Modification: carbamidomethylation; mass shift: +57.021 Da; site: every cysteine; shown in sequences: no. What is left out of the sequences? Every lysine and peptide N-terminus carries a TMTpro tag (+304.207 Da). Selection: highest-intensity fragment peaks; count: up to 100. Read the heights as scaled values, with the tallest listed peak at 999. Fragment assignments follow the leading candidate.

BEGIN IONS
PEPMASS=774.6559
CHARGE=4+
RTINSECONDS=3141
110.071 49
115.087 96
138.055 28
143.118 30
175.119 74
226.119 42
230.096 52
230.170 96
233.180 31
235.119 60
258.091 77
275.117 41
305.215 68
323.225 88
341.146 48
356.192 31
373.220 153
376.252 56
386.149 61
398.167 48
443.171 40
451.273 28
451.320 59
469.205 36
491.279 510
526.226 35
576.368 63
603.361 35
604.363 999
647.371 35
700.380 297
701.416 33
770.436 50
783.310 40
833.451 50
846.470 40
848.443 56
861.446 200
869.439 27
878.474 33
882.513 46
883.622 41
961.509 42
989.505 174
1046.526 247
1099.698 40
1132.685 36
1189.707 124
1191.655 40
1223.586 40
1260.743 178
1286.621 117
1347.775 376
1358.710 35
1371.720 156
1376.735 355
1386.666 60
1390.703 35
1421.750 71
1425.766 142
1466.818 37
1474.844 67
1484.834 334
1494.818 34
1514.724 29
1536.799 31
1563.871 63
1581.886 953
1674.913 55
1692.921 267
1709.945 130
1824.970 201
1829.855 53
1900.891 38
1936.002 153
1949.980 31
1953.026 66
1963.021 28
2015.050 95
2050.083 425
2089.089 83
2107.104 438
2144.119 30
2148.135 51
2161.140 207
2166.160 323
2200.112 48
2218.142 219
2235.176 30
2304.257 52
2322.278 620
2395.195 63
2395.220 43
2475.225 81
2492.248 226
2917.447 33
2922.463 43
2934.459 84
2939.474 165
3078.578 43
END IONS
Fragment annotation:
175.119 y1
373.220 y3
700.380 y6
1132.685 y7
1189.707 y8
1260.743 y9
1347.775 y10
1484.834 y11
1581.886 y12
1709.945 y13
1824.970 y14
1953.026 y15
2050.083 y16
2107.104 y17
2235.176 y18
2395.195 y19
2492.248 y20
376.252 b1
491.279 b2
604.363 b3
701.416 b4
861.446 b5
989.505 b6
1046.526 b7
1386.666 b10
1514.724 b11
356.192 y3-NH3
1466.818 y11-H2O
1563.871 y12-H2O
1692.921 y13-NH3
846.470 y13-H2O^2
1936.002 y15-NH3
2089.089 y17-H2O
2218.142 y18-NH3
576.368 a3
833.451 a5
961.509 a6
226.119 internal PQ
230.096 internal PC-CO
235.119 internal PH
258.091 internal PC
341.146 internal PQD
386.149 internal PCQ
398.167 internal GPQD
443.171 internal PCQG
469.205 internal PQDQ
882.513 internal PHSAGK
110.071 imm. H
305.215 cleaved tag
Proposed sequence: ADLPCQGPQDQPHSAGKPMVPTR
Probability correct: 0.99
Modifications: only the fixed ones | Precursor error: +0.2 ppm | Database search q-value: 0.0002 | Protein: Sorbin and SH3 domain containing 1 (Sorbs1, A0ABK0LDC1) | Species: Rattus norvegicus | Observed mass: 3094.594 Da | Residues the ladder does not order: P18-V20, P21-T22

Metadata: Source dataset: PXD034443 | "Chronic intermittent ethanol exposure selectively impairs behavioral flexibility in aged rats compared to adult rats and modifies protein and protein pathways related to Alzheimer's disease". The sample material stems from Rattus norvegicus. Digestion protease: trypsin. Measurements were performed with Q Exactive HF as the instrument.